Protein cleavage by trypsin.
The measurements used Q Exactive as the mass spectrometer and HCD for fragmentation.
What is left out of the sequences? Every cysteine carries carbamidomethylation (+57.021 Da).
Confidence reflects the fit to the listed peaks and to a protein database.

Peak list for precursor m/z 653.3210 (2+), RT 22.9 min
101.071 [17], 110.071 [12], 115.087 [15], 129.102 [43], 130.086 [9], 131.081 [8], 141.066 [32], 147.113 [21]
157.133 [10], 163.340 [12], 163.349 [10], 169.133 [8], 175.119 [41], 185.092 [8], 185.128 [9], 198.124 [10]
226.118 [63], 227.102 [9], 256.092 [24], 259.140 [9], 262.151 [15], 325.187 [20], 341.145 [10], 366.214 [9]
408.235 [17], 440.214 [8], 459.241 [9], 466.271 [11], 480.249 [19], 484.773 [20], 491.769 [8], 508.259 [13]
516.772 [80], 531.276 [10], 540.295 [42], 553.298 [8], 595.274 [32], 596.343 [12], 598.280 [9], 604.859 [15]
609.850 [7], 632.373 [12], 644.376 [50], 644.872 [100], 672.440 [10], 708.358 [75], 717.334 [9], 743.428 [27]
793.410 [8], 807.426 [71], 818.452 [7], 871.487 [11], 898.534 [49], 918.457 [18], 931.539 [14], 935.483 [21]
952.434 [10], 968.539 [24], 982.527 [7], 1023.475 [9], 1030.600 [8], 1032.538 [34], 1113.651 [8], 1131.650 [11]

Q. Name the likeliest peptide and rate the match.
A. GTDPQVIDM[+15.9949]SVK - 99%

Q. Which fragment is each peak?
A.
y9(2+) 516.772
y6 708.358
y7 807.426
y1-H2O 129.102
y9 1032.538
b2-H2O 141.066
y5 595.274
y7-CH4SO 743.428
b3-H2O 256.092
y9-CH4SO 968.539
y1 147.113
y8 935.483
y9-CH4SO(2+) 484.773
internal-PQV 325.187
y4 480.249
y8-NH3 918.457
Q immonium 101.071
y9-NH3(2+) 508.259
y8-CH4SO 871.487
internal-DPQ 341.145
y5-CH4SO 531.276
y1-NH3 130.086
y8-H2O(2+) 459.241
b6 598.280
a2 131.081
internal-PQVID 553.298
internal-DPQV 440.214

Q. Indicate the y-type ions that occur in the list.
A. y1, y4, y5, y6, y7, y8 and y9.